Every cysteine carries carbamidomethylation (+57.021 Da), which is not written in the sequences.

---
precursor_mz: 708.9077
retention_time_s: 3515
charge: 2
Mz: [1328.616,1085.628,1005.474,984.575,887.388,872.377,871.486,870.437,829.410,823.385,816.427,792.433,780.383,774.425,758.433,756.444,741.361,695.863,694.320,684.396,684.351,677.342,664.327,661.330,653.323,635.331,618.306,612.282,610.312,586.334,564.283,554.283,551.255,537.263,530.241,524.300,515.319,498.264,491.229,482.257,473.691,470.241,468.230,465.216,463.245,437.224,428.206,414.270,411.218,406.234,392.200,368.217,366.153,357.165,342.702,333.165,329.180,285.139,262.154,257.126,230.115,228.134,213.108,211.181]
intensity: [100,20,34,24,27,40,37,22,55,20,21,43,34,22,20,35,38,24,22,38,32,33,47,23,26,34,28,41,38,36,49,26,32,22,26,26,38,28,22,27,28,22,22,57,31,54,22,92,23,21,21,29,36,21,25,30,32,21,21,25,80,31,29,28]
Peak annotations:
ion	m/z
y4	414.270
y5	515.319
y8	871.486
y9	984.575
y10	1085.628
Interpretation: FAITLNELTPGLK
Confidence in the match: very likely, 90%
Modified residues: none
Molecular formula: C66H109N15O19
Calculated mass: 1415.8024 Da
Precursor mass error: -1.1 ppm
Explained intensity: 10%
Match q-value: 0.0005
Neutral mass: 1415.801 Da
Stretches of unproven order: F1-I3, N6-L8, P10-K13
Likely co-fragmented peptide: SAAVGGNHVPDLFDMFGSTAK (3+), giving b3 230.115, b4 329.180, y7 741.361, b11 1005.474, y12 1328.616

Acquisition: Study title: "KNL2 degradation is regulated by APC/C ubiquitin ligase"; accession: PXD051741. Sample: Arabidopsis thaliana. Sample conditions: extract: IgG bead affinity purification, in-gel tryptic digest. The protein sample was treated with trypsin for digestion. MS/MS acquired on maXis.